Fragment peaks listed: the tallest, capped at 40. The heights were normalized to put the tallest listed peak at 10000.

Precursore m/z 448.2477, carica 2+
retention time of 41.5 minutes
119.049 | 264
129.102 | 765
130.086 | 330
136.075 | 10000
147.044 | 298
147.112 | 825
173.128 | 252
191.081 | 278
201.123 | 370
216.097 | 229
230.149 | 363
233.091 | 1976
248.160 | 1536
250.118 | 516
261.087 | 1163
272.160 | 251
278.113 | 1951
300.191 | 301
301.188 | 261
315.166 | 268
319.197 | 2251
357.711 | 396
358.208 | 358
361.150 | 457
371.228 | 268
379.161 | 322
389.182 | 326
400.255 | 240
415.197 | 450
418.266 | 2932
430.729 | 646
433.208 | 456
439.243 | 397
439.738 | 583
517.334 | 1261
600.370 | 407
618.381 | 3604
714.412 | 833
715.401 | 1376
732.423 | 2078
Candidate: YNTVVATK, probability 99%
Theoretical neutral mass: 894.4811 Da | Precursor error: -0.3 ppm | Intensity explained: 87% | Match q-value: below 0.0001
Peaks accounted for: 129.102 is y1-H2O, 130.086 is y1-NH3, 136.075 is imm. Y, 147.112 is y1, 201.123 is y4-NH3^2, 216.097 is internal-NT, 230.149 is y2-H2O, 248.160 is y2, 250.118 is a2, 261.087 is b2-NH3, 272.160 is internal-VAT, 278.113 is b2, 300.191 is internal-TVV, 301.188 is y3-H2O, 315.166 is internal-NTV, 319.197 is y3, 357.711 is y7-H2O^2, 361.150 is b3-H2O, 371.228 is internal-TVVA, 379.161 is b3, 400.255 is y4-H2O, 418.266 is y4, 439.243 is precursor-H2O^2, 439.738 is precursor-NH3^2, 517.334 is y5, 600.370 is y6-H2O, 618.381 is y6, 714.412 is y7-H2O, 715.401 is y7-NH3, 732.423 is y7

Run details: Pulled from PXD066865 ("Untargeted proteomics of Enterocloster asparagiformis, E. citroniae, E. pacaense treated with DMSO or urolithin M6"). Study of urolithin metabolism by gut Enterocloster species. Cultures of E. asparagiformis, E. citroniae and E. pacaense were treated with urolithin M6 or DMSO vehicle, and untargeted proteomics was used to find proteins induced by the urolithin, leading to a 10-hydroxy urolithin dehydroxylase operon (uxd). Recorded for this sample: material: cell lysate; treatment: vehicle (DMSO); time: 4 h. Peptides were generated by digestion with trypsin. The instrument in this experiment was Orbitrap Fusion.